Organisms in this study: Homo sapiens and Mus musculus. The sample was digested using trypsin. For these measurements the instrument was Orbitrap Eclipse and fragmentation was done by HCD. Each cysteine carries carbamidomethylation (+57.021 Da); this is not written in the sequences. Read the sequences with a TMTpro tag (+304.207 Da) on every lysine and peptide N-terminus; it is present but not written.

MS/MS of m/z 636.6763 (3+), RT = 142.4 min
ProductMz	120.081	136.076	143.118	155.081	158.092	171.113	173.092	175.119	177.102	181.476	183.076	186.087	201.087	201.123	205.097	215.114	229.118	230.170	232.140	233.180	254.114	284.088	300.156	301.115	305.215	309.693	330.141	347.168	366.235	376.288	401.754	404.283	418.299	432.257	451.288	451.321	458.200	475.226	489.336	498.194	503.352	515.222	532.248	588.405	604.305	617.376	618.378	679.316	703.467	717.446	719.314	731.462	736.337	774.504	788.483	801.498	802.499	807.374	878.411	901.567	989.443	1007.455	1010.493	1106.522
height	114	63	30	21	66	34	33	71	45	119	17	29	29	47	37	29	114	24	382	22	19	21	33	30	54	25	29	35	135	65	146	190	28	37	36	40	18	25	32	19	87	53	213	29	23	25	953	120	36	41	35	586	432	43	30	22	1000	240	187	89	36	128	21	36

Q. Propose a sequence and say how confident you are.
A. VVDLAVEAAGFGQDGR (almost certain, 99%)

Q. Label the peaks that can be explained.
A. 802.499 [b5]; 618.378 [b3]; 731.462 [b4]; 736.337 [y7]; 232.140 [y2]; 807.374 [y8]; 532.248 [y5]; 404.283 [b1]; 878.411 [y9]; 1007.455 [y10]; 679.316 [y6]; 229.118 [int DL]; 120.081 [imm(F)]; 901.567 [b6]; 503.352 [b2]; 175.119 [y1]; 158.092 [y1-NH3]; 376.288 [a1]; 305.215 [cleaved tag]; 515.222 [y5-NH3]; 201.123 [int DL-CO]; 177.102 [int GF-CO]; 774.504 [a5]; 205.097 [int GF]; 1106.522 [y11]; 703.467 [a4]; 989.443 [y10-H2O]; 347.168 [y3]; 719.314 [y7-NH3]; 171.113 [int AV]; 173.092 [int EA-CO]; 300.156 [int DLA]; 301.115 [int GQD]; 143.118 [int AV-CO]; 215.114 [y2-NH3]; 330.141 [y3-NH3]; 201.087 [int EA]; 186.087 [int GQ]; 475.226 [y4]; 458.200 [y4-NH3]; 183.076 [int EA-H2O]

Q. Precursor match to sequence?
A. From the calculated m/z, 636.6764, an error of -0.1 ppm follows.

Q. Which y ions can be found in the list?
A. y1, y2, y3, y4, y5, y6, y7, y8, y9, y10 and y11.